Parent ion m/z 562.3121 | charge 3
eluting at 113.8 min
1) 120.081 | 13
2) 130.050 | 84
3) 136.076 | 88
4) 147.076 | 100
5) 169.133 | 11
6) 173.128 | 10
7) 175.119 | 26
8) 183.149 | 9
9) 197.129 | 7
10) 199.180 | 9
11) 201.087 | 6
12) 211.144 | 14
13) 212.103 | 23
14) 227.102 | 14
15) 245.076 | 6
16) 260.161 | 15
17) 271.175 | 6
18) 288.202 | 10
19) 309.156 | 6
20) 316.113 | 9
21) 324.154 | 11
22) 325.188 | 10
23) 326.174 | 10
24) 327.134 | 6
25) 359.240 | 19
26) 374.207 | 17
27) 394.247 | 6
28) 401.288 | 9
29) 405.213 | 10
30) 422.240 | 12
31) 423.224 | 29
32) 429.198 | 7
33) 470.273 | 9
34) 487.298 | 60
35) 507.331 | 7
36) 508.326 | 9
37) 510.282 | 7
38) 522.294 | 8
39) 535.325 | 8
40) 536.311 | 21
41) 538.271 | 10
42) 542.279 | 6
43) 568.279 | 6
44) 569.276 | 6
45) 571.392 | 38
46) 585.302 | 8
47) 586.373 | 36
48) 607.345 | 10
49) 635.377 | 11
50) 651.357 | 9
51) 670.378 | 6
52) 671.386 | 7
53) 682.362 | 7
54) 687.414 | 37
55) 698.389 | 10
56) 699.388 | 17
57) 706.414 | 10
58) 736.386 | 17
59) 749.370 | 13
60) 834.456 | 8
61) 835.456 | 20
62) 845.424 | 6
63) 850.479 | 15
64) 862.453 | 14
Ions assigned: y1+ +R 175.119 | y2+ +L 288.202 | y3+ +A 359.240 | y4+ +Q 487.298 | y5+ +V 586.373 | y6+ +T 687.414 | y7+ +Y 850.479 | b2+ +VP 197.129 | b4+ +PE 423.224 | b5+ +V 522.294 | b6+ +I 635.377 | b7+ +A 706.414 | b8+ +E 835.456 | y2-NH3+ 271.175 | y4-NH3+ 470.273 | b4-H2O+ 405.213 | a2+ 169.133 | AE internal 201.087 | PE internal 227.102 | PPE internal 324.154 | PEV internal 326.174 | PPEVI internal 536.311 | PPEVIA internal 607.345 | imm. Y 136.076
Assignment: VPPEVIAEYTVQALR
ID confidence: 0.99
Modified residues: none
Molecular formula: C77H125N19O23
Bonds covered: 12 of 14
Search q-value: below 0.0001
Measured neutral mass: 1683.914 Da
Order not shown by the fragments: V1-P2, P3-E4
Likely also present: LPNPLYYIQ [z=2] - y1+ 147.076 | b2+ 211.144 | y2+ 260.161 | b3+ 325.188 | b4+ 422.240 | b5+ 535.325 | b6+ 698.389

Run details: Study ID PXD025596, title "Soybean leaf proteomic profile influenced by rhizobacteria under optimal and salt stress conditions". Sample species: Glycine max. Recorded for this sample: material: leaf; setting: growth chamber, vermiculite; time: 28 days after planting. The sample was digested using trypsin. Run on Q Exactive HF.